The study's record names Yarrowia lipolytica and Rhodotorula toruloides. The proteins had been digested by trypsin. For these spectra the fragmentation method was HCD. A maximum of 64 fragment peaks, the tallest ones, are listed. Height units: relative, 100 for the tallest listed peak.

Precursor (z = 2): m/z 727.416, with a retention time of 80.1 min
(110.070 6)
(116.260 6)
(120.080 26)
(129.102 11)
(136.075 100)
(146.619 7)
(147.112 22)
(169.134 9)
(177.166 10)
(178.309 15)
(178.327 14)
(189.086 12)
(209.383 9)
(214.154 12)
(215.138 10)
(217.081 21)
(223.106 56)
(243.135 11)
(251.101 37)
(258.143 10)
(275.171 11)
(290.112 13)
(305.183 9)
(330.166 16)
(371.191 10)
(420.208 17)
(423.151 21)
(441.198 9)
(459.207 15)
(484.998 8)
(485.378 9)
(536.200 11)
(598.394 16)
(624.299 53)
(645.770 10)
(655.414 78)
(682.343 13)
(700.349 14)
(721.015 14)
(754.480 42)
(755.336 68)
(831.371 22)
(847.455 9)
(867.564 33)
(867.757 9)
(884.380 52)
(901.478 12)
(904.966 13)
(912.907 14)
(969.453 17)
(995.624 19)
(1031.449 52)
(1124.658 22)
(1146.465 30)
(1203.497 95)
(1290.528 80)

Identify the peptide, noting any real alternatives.
SQ[+0.9840]LEQLVGPLIQK
Confidence: confident

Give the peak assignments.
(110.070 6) [n/a]
(116.260 6) [n/a]
(120.080 26) [n/a]
(129.102 11) [y_1-H2O]
(136.075 100) [n/a]
(146.619 7) [n/a]
(147.112 22) [y_1]
(169.134 9) [n/a]
(177.166 10) [n/a]
(178.309 15) [n/a]
(178.327 14) [n/a]
(189.086 12) [a_2]
(209.383 9) [n/a]
(214.154 12) [n/a]
(215.138 10) [n/a]
(217.081 21) [b_2]
(223.106 56) [n/a]
(243.135 11) [n/a]
(251.101 37) [n/a]
(258.143 10) [y_2-NH3]
(275.171 11) [y_2]
(290.112 13) [n/a]
(305.183 9) [n/a]
(330.166 16) [b_3]
(371.191 10) [internal LEQ]
(420.208 17) [n/a]
(423.151 21) [n/a]
(441.198 9) [b_4-H2O]
(459.207 15) [b_4]
(484.998 8) [n/a]
(485.378 9) [n/a]
(536.200 11) [n/a]
(598.394 16) [y_5]
(624.299 53) [n/a]
(645.770 10) [n/a]
(655.414 78) [y_6]
(682.343 13) [b_6-H2O]
(700.349 14) [b_6]
(721.015 14) [n/a]
(754.480 42) [y_7]
(755.336 68) [n/a]
(831.371 22) [n/a]
(847.455 9) [n/a]
(867.564 33) [y_8]
(867.757 9) [n/a]
(884.380 52) [n/a]
(901.478 12) [n/a]
(904.966 13) [n/a]
(912.907 14) [n/a]
(969.453 17) [n/a]
(995.624 19) [y_9]
(1031.449 52) [n/a]
(1124.658 22) [y_10]
(1146.465 30) [n/a]
(1203.497 95) [n/a]
(1290.528 80) [n/a]

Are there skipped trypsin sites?
No missed cleavages.

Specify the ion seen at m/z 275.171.
Assignment for m/z 275.171: y_2, i.e. the last 2 residues (QK), charge 1+.

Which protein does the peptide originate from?
Iron-sulfur cluster biogenesis chaperone, mitochondrial (RHTO0S_10e00210g, A0A061B5K6, Rhodotorula toruloides), residues 329 to 341; the same sequence is also encoded elsewhere (other genes: 2).

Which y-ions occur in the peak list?
y1, y2, y5, y6, y7, y8, y9 and y10.